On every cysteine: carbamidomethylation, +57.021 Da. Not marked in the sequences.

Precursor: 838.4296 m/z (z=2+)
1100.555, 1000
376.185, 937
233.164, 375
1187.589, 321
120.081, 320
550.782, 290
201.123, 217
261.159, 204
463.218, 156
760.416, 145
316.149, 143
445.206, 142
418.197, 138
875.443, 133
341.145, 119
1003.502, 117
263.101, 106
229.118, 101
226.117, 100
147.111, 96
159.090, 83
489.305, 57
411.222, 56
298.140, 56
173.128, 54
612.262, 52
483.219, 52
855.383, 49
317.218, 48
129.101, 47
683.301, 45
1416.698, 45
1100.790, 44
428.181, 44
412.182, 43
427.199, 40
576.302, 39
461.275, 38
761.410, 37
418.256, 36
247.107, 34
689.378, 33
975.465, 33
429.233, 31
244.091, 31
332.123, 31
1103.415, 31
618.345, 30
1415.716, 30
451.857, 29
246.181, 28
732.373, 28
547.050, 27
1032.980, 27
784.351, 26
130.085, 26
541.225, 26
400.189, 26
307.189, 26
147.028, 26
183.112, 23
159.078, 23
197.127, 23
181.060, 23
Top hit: LFDLSPQDAAEATAVK (0.99)
PTMs: none | Precursor error: -1.1 ppm | Bond coverage: 13 of 15 | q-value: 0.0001 | Protein: Tetratricopeptide repeat-containing protein (TGGT1_294898, S7VXI5) | Position in protein: 699-714 | Protein's organism: Toxoplasma gondii | Precursor neutral mass: 1674.845 Da
Peak identities: y1 (147.111); y2 (246.181); y3 (317.218); y5 (489.305); y6 (618.345); y7 (689.378); y8 (760.416); y9 (875.443); y10 (1003.502); y11 (1100.555); y11++ (550.782); y12 (1187.589); b2 (261.159); b3 (376.185); b5 (576.302); y1-H2O (129.101); y1-NH3 (130.085); a2 (233.164); internal-LS-CO (173.128); internal-LS-H2O (183.112); internal-LS (201.123); internal-PQ (226.117); internal-DL (229.118); internal-QD (244.091); internal-FD (263.101); internal-DLS-H2O (298.140); internal-DLS (316.149); internal-PQD (341.145); internal-PQDA (412.182); internal-FDLS (463.218); internal-PQDAA (483.219); internal-PQDAAE (612.262); imm. F (120.081)

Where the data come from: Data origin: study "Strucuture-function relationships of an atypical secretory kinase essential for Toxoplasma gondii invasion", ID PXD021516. The sample was taken from Toxoplasma gondii GT1. Digestion protease: trypsin. Instrument: Q Exactive Plus.